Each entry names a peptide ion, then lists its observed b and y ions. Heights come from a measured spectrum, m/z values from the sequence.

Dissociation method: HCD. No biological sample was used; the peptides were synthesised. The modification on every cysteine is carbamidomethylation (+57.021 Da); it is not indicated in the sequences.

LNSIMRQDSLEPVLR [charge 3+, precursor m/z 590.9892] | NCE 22
228.134 ... 290 (b2)
242.666 ... 120 (y4 2+)
288.203 ... 10 (y2)
315.166 ... 80 (b3)
428.250 ... 20 (b4)
479.742 ... 20 (b8 2+)
484.324 ... 500 (y4)
523.258 ... 70 (b9 2+)
579.800 ... 70 (b10 2+)
606.838 ... 150 (y10 2+)
613.367 ... 200 (y5)
644.322 ... 170 (b11 2+)
672.359 ... 330 (y11 2+)
726.451 ... 80 (y6)
728.901 ... 160 (y12 2+)
772.417 ... 1000 (y13 2+)
813.483 ... 70 (y7)
829.438 ... 270 (y14 2+)
1045.510 ... 10 (b9)
1158.594 ... 20 (b10)
1287.636 ... 10 (b11)

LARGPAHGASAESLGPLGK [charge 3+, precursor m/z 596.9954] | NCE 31
147.113 ... 241 (y1)
204.134 ... 414 (y2)
317.218 ... 34 (y3)
341.230 ... 34 (b3)
352.204 ... 621 (b7 2+)
380.714 ... 1000 (b8 2+)
414.271 ... 241 (y4)
416.233 ... 655 (b9 2+)
459.749 ... 379 (b10 2+)
471.293 ... 379 (y5)
495.267 ... 172 (b11 2+)
559.789 ... 345 (b12 2+)
566.341 ... 552 (b6)
584.377 ... 103 (y6)
603.305 ... 517 (b13 2+)
612.323 ... 207 (y13 2+)
659.847 ... 103 (b14 2+)
671.409 ... 276 (y7)
688.357 ... 759 (b15 2+)
703.400 ... 207 (b7)
724.878 ... 34 (y16 2+)
736.884 ... 138 (b16 2+)
793.426 ... 138 (b17 2+)
800.451 ... 241 (y8)
871.488 ... 241 (y9)
958.520 ... 448 (y10)
1029.557 ... 172 (y11)
1086.579 ... 448 (y12)
1375.708 ... 34 (b15)

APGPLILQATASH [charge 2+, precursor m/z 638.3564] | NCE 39
156.077 ... 1000 (y1)
169.097 ... 90 (b2)
226.119 ... 70 (b3)
243.109 ... 290 (y2)
314.146 ... 100 (y3)
323.171 ... 30 (b4)
415.194 ... 130 (y4)
436.255 ... 40 (b5)
486.231 ... 130 (y5)
525.801 ... 20 (y10 2+)
549.340 ... 40 (b6)
602.838 ... 20 (y12 2+)
614.289 ... 50 (y6)
727.373 ... 180 (y7)
840.457 ... 100 (y8)
953.541 ... 20 (y9)
1050.594 ... 30 (y10)
1107.616 ... 30 (y11)

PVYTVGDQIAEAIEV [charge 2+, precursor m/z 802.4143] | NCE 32
118.086 ... 156 (y1)
197.128 ... 203 (b2)
247.129 ... 313 (y2)
360.192 ... 266 (b3)
461.239 ... 187 (b4)
560.308 ... 187 (b5)
732.356 ... 250 (b7)
860.415 ... 1000 (b8)
973.499 ... 828 (b9)
1044.536 ... 422 (b10)
1173.579 ... 266 (b11)
1244.637 ... 406 (y12)

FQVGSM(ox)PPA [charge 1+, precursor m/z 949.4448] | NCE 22
187.108 ... 10 (y2)
284.160 ... 540 (y3)
431.196 ... 110 (y4)
518.228 ... 20 (y5)
575.249 ... 70 (y6)
666.292 ... 1000 (b6)
674.318 ... 200 (y7)
763.344 ... 60 (b7)
860.397 ... 20 (b8)

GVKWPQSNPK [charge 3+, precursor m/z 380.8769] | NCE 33
147.113 ... 170 (y1)
157.097 ... 110 (b2)
236.139 ... 10 (b4 2+)
244.166 ... 560 (y2)
285.192 ... 50 (b3)
335.680 ... 100 (y6 2+)
358.208 ... 80 (y3)
428.719 ... 20 (y7 2+)
445.241 ... 350 (y4)
471.271 ... 160 (b4)
492.767 ... 60 (y8 2+)
573.299 ... 110 (y5)
670.352 ... 1000 (y6)
856.431 ... 110 (y7)

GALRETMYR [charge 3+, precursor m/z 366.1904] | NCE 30
129.066 ... 110 (b2)
175.119 ... 190 (y1)
338.182 ... 240 (y2)
398.251 ... 30 (b4)
428.211 ... 190 (y6 2+)
469.223 ... 130 (y3)
484.753 ... 1000 (y7 2+)
520.271 ... 90 (y8 2+)
527.294 ... 30 (b5)
570.270 ... 70 (y4)
628.341 ... 30 (b6)
699.313 ... 110 (y5)

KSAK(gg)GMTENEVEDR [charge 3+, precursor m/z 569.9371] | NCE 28
175.119 ... 130 (y1)
216.134 ... 20 (b2)
259.632 ... 40 (y4 2+)
265.158 ... 20 (b4 2+)
287.171 ... 40 (b3)
290.146 ... 180 (y2)
324.153 ... 20 (y5 2+)
359.189 ... 50 (b6 2+)
381.175 ... 80 (y6 2+)
409.713 ... 80 (b7 2+)
419.188 ... 670 (y3)
474.234 ... 140 (b8 2+)
496.220 ... 50 (y8 2+)
518.257 ... 1000 (y4)
529.309 ... 110 (b4)
531.256 ... 150 (b9 2+)
586.331 ... 70 (b5)
595.777 ... 260 (b10 2+)
645.311 ... 50 (b11 2+)
647.299 ... 500 (y5)
711.320 ... 60 (y11 2+)
717.371 ... 310 (b6)
761.342 ... 730 (y6)
790.354 ... 60 (y13 2+)
818.419 ... 170 (b7)
890.385 ... 260 (y7)
947.461 ... 220 (b8)
991.433 ... 180 (y8)
1061.504 ... 50 (b9)
1179.495 ... 70 (y10)
1190.547 ... 40 (b10)